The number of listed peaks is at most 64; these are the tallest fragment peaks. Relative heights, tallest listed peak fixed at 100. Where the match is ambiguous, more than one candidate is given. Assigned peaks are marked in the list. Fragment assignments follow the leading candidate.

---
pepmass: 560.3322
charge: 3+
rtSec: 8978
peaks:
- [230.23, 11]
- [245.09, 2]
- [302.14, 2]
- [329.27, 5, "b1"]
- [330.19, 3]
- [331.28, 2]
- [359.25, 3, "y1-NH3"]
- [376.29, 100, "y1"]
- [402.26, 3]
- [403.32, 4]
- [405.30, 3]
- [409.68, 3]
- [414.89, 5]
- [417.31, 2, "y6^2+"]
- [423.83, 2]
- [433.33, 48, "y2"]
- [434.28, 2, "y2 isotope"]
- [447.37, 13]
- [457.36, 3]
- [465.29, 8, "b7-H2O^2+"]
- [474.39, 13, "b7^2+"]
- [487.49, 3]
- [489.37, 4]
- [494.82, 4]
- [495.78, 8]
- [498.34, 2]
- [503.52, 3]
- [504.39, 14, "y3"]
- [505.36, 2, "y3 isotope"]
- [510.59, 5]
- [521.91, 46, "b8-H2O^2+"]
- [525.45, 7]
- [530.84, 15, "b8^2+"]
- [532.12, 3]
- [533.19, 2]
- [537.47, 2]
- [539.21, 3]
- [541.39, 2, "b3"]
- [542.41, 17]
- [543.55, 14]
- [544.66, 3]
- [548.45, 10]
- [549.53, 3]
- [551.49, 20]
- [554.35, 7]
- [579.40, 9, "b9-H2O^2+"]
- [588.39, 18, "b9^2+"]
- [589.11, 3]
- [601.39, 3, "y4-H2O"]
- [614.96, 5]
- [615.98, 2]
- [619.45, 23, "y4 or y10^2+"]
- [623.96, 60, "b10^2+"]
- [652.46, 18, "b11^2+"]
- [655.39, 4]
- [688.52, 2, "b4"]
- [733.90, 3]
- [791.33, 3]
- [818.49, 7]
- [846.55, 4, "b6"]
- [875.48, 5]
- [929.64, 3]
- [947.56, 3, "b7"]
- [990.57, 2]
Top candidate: [TMT6plex]-VIVM[Oxidation]SATLDAGK[TMT6plex], firm, 99%
PTMs: a TMT 6/10/11-plex tag on the N-terminus, oxidation on M4 and a TMT 6/10/11-plex tag on K12; Precursor error: +0.4 ppm; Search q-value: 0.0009; Measured neutral mass: 1677.975 Da

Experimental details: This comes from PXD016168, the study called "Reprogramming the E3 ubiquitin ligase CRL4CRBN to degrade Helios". Origin (species): Homo sapiens. The sample: run type: fraction series; strain: Jurkat; material: cells; health: T-cell acute lymphoblastic leukemia cell line; time: 4 hours; tmt channels: vehicle (DMSO) x3, ALV1 1 µM, ALV2 1 µM; fraction: 13. Protease for the digest: trypsin. MS2 spectra: CID, acquired on Orbitrap Fusion Lumos. The fragment scans are low resolution (about ±0.5 m/z).